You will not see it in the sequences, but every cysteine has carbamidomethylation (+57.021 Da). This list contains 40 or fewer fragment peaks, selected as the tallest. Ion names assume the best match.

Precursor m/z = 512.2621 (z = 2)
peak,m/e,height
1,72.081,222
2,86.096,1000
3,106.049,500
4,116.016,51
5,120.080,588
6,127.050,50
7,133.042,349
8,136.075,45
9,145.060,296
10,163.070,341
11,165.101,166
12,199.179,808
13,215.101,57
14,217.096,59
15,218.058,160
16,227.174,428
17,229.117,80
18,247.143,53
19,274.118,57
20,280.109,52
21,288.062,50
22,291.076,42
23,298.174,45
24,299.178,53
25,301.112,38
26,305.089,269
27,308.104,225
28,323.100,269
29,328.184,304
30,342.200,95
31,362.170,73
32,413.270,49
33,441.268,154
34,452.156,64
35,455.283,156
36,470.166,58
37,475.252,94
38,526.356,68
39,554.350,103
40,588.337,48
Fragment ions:
mz,ion
106.049,y1
163.070,y2
323.100,y3
470.166,y4
227.174,b2
455.283,b4
554.350,b5
145.060,y2-H2O
305.089,y3-H2O
452.156,y4-H2O
199.179,a2
526.356,a5
215.101,internal-DV
218.058,internal-CG
229.117,internal-LD
247.143,internal-VF
280.109,internal-FC-CO
308.104,internal-FC
328.184,internal-LDV
342.200,internal-ILD
362.170,internal-DVF
441.268,internal-ILDV
475.252,internal-LDVF
72.081,imm V
86.096,imm L/I
120.080,imm F
133.042,imm C(cam)
Candidate: LILDVFCGS
How sure: 99%
Modified residues: only the fixed ones | Chemical formula: C46H74N10O14S | Calculated mass: 1022.5107 Da | Share of listed intensity explained: 90% | Protein match: Glucose-6-phosphate 1-dehydrogenase (G6PD, P11413) | Protein's organism: Homo sapiens | Neutral mass: 1022.510 Da | Order taken from the database: L3-D4

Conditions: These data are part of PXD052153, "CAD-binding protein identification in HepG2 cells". organism=Homo sapiens. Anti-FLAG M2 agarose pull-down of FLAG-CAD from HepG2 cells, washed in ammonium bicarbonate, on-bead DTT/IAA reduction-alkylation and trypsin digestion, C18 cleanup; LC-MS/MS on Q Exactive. Experimental condition: strain: HepG2; material: cell lysate; genotype: stable expression of FLAG-tagged CAD; treatment: pull-down with bait FLAG-CAD; extract: anti-FLAG M2 affinity purification, on-bead tryptic digest. Cleavage enzyme: trypsin. Which instrument and fragmentation? Q Exactive and HCD.